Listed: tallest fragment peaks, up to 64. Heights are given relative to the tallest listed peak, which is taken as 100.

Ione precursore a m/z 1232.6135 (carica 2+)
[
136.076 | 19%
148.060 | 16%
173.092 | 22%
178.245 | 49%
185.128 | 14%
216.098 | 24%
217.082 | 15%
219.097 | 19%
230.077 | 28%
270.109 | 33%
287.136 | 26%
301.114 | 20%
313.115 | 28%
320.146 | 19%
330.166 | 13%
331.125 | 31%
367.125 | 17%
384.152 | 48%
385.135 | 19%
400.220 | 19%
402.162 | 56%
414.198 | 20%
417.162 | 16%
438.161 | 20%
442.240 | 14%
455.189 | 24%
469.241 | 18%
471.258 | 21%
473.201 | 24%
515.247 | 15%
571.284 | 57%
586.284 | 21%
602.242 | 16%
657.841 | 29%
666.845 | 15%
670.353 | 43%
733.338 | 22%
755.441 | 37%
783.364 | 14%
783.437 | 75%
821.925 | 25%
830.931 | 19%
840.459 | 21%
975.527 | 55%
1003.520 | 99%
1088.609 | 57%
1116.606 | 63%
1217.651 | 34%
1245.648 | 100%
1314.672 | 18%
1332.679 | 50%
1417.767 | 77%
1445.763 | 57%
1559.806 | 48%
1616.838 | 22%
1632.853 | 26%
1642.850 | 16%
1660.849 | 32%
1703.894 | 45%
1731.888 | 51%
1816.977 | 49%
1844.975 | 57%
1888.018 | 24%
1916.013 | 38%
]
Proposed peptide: VGREEVLGYIESINTALANDTAE
Probability: 99%
Not ruled out: none
PTMs: none; Bonds covered: 18 of 22; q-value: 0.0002; Species: Prevotella intermedia
Marked peaks: Imm-Y = 136.076, y1 = 148.060, internal TA = 173.092, internal AL = 185.128, internal NT = 216.098, internal ES = 217.082, y2 = 219.097, internal ND = 230.077, internal NTA = 287.136, internal AND = 301.114, internal NDT-H2O = 313.115, y3 = 320.146, internal IES = 330.166, internal NDT = 331.125, internal INTA = 400.220, internal ANDT = 402.162, internal LAND = 414.198, y4-H2O = 417.162, b4 = 442.240, b5 = 571.284, y6-H2O = 602.242, b12-H2O 2+ = 657.841, b12 2+ = 666.845, b6 = 670.353, y7 = 733.338, a7 = 755.441, b7 = 783.437, b15-H2O 2+ = 821.925, b15 2+ = 830.931, b8 = 840.459, a9 = 975.527, b9 = 1003.520, a10 = 1088.609, b10 = 1116.606, a11 = 1217.651, b11 = 1245.648, b12-H2O = 1314.672, b12 = 1332.679, a13 = 1417.767, b13 = 1445.763, b14 = 1559.806, a15 = 1632.853, b15-H2O = 1642.850, b15 = 1660.849, a16 = 1703.894, b16 = 1731.888, a17 = 1816.977, b17 = 1844.975, a18 = 1888.018, b18 = 1916.013

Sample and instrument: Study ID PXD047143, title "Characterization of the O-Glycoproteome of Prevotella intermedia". The analysed material came from Prevotella intermedia ATCC 25611 = DSM 20706. Recorded for this sample: strain: ATCC 25611. The protein sample was treated with trypsin for digestion. Measured on Orbitrap Fusion Lumos (HCD).